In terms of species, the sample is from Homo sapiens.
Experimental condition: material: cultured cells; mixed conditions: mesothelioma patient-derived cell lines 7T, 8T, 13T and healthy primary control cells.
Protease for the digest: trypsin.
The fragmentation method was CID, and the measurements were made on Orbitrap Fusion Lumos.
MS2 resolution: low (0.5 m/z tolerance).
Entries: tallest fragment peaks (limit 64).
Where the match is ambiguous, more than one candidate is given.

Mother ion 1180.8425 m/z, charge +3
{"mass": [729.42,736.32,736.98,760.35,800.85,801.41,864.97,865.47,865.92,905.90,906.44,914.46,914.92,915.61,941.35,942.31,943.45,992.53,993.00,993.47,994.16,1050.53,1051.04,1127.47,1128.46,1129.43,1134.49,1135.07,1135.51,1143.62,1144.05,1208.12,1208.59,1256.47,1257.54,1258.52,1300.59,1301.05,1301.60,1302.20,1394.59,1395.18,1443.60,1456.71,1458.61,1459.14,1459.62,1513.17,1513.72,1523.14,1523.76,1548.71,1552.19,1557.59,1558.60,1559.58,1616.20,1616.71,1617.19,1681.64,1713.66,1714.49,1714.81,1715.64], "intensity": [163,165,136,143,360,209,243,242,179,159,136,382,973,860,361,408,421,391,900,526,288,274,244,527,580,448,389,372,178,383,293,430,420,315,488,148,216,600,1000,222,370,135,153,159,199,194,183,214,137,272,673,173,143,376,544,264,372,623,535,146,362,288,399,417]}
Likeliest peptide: EDMAALEK[TMTpro]DYEEVGVDSVEGEGEEEGEEY (strong, 90%)
Mods: a TMTpro tag on K8; Formula: C142[13C]7H223N31[15N]2O64S; Monoisotopic mass: 3539.5106 Da; Precursor mass error: -1.4 ppm; Backbone bonds with an ion: 11 of 28; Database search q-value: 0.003; Measured neutral mass: 3539.506 Da; Order not shown by the fragments: E1-E7, K8-Y10, G14-V15, D16-V18, G20-E21, G22-E24, G26-E27, E28-Y29
Fragment assignments:
736.32  b10++
760.35  b7
864.97  b12++
914.46  b13++
941.35  y8
992.53  b15++
1127.47  y10
1256.47  y11
1301.05  b21++
1458.61  b24++
1513.72  b25-H2O++
1523.14  b25++
1557.59  y14
1616.20  b27++
1713.66  y16
1714.49  y16 iso1